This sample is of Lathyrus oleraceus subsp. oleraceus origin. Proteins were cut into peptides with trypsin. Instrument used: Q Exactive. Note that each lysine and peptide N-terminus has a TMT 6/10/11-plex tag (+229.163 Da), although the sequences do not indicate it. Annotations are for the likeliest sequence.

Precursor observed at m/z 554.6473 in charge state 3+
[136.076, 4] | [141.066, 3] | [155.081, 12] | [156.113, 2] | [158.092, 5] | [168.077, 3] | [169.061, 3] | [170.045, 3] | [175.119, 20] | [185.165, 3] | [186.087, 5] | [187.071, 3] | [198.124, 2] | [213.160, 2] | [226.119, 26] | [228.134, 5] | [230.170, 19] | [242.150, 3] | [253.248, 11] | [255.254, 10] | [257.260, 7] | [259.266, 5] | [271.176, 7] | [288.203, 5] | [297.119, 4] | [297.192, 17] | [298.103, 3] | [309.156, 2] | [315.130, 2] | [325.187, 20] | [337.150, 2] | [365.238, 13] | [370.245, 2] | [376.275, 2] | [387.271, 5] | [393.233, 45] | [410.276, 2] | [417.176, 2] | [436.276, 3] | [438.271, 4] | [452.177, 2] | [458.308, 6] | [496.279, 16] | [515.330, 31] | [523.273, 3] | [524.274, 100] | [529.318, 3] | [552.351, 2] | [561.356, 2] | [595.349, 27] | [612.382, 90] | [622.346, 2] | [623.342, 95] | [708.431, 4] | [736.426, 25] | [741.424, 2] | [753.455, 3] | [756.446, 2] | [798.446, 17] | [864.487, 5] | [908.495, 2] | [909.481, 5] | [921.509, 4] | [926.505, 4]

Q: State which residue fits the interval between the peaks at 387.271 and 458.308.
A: Peak-to-peak difference 71.037; matches alanine (A), residue mass 71.037.

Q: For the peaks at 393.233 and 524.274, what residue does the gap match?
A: That is a gap of 131.041, so it matches methionine (M) (residue mass 131.040).

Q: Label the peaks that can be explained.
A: Y immonium at 136.076, int. PG at 155.081, y1-NH3 at 158.092, int. GE-H2O at 169.061, y1 at 175.119, int. VI-CO at 185.165, int. QG at 186.087, int. GE at 187.071, int. VI at 213.160, int. PGA at 226.119, int. GAV at 228.134, whole tag at 230.170, int. IQ at 242.150, y2-NH3 at 271.176, y2 at 288.203, int. QGE-H2O at 297.119, int. QGE at 315.130, int. PGAV at 325.187, a1 at 365.238, y3-NH3 at 370.245, y3 at 387.271, b1 at 393.233, int. PGAVI at 438.271, y4 at 458.308, a2 at 496.279, y5 at 515.330, b2 at 524.274, a3 at 595.349, y6 at 612.382, b3 at 623.342, a4 at 708.431, b4 at 736.426, y7 at 741.424, y8 at 798.446, b5 at 864.487, y9-H2O at 908.495, y9-NH3 at 909.481, b6 at 921.509, y9 at 926.505

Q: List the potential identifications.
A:
1) YMVIQGEPGAVIR: secure

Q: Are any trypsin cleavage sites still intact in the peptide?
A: The peptide contains none.

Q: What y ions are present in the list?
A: y1, y2, y3, y4, y5, y6, y7, y8 and y9.

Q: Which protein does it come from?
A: Profilin (KIW84_070526, A0A9D4VGF9, Pisum sativum), residues 95 to 107 (other genes whose proteins hold it: 1).